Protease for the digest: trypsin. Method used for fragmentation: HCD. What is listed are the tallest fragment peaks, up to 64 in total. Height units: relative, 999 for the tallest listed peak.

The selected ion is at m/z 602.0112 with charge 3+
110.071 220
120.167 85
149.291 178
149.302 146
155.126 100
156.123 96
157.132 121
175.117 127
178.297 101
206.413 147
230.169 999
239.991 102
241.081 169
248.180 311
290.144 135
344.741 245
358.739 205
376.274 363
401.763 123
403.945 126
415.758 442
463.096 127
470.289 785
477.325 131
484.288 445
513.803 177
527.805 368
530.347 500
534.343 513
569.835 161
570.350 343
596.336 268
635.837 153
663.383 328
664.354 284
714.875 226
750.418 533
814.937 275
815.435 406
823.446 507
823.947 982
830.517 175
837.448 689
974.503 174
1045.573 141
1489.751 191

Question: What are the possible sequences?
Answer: {"[TMT6plex]-K[TMT6plex]ENHSSEGTK[TMT6plex]": "99%"}

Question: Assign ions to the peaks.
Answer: immonium H = 110.071, tag ion = 230.169, b2(2+) = 358.739, y1 = 376.274, b3(2+) = 415.758, y2 = 477.325, b4(2+) = 484.288, b5(2+) = 527.805, y3 = 534.343, precursor-NH3(3+) = 596.336, b7(2+) = 635.837, y4 = 663.383, b8(2+) = 664.354, b9(2+) = 714.875, y5 = 750.418, b3 = 830.517, y6 = 837.448, y7 = 974.503